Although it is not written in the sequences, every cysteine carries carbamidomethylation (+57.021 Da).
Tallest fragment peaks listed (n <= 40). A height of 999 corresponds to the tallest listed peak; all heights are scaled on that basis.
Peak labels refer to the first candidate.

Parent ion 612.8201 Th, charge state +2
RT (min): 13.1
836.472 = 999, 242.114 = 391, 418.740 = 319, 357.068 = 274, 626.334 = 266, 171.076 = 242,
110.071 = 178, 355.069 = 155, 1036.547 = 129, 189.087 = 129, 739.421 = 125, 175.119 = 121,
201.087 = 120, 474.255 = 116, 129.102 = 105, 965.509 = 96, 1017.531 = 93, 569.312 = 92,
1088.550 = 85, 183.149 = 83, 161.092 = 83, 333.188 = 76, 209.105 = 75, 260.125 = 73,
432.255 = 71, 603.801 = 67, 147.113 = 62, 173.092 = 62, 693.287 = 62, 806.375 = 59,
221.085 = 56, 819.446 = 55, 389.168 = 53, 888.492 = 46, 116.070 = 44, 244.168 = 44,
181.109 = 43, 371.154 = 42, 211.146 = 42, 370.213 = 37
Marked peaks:
175.119	y1 +R
333.188	y3 +SA
432.255	y4 +V
569.312	y5 +H
626.334	y6 +G
739.421	y7 +L
370.213	y7++
836.472	y8 +P
418.740	y8++
965.509	y9 +E
1036.547	y10 +A
189.087	b2 +ST
260.125	b3 +A
389.168	b4 +E
819.446	y8-NH3
474.255	y9-H2O++
171.076	b2-H2O
242.114	b3-H2O
371.154	b4-H2O
161.092	a2
173.092	int TA
183.149	int PL-CO
201.087	int AE
211.146	int PL
110.071	H immonium
Proposed peptide: STAEPLGHVSAR
Confidence in the match: 0.99
Modifications: none | Theoretical neutral mass: 1223.6258 Da | Explained intensity: 76% | Backbone bonds with an ion: 9 of 11 | Protein's organism: Bos taurus

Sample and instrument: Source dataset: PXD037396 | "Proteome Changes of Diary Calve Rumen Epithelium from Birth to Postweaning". The sample under study is from Bos taurus. The sample: strain: Holstein; material: rumen epithelium. Cleavage enzyme: trypsin. How were the spectra acquired? On Q Exactive HF, using HCD.